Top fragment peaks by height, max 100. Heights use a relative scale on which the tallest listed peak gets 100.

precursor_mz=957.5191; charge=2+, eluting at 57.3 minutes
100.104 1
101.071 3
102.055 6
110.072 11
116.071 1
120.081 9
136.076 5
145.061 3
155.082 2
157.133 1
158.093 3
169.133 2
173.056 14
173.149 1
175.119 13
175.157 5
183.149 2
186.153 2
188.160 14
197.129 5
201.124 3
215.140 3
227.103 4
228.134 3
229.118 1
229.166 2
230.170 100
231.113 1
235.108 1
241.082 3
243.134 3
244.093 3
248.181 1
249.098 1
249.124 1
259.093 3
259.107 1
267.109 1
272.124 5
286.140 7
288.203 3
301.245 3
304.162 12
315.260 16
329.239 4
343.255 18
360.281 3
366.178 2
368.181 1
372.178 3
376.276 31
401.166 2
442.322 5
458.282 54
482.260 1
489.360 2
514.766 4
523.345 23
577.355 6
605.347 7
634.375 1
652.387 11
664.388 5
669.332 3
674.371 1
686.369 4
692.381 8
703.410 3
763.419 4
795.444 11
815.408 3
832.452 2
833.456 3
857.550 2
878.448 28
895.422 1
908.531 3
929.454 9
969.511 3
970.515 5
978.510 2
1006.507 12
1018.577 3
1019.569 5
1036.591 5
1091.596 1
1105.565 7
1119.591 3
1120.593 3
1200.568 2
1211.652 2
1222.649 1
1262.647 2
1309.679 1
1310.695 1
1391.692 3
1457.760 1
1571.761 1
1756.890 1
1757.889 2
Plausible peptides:
1) (+229.16)-IDFSADQIE(+14.02)EFK(+229.16) (90%)
Mass error: +2.5 ppm | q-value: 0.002 | Species: Mus musculus | Precursor neutral mass: 1913.024 Da | Order not fixed by the main ion series: none
Explained peaks: 230.170 -> tag ion; 458.282 -> b2; 376.276 -> y1; 878.448 -> b6; 523.345 -> y2; 343.255 -> b1; 315.260 -> a1; 1006.507 -> b7; 795.444 -> y4; 652.387 -> y3; 120.081 -> F immonium; 692.381 -> b4; 605.347 -> b3; 102.055 -> E immonium; 577.355 -> a3; 1019.569 -> y6-NH3; 664.388 -> a4; 1036.591 -> y6; 763.419 -> b5; 1120.593 -> b8 isotope; 244.093 -> int(DQ); 1119.591 -> b8; 101.071 -> Q immonium; 1391.692 -> b10; 1018.577 -> y6-H2O; 908.531 -> y5; 1262.647 -> b9; 978.510 -> a7; 634.375 -> y3-H2O; 235.108 -> int(FS); 674.371 -> b4-H2O; 1222.649 -> y8; 1091.596 -> a8; 1309.679 -> y9

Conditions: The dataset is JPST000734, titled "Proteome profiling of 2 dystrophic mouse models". In terms of species, the sample is from Mus musculus. Recorded for this sample: strain: C57BL/6 background; material: tibialis anterior muscle; health: mixed: healthy and Duchenne muscular dystrophy models; multiplexed genotypes: wild type, mdx, mdx52 (3 mice each); fraction: IEF fraction 15. For digestion, trypsin was used. Fragmentation was carried out by HCD, with Q Exactive as the instrument.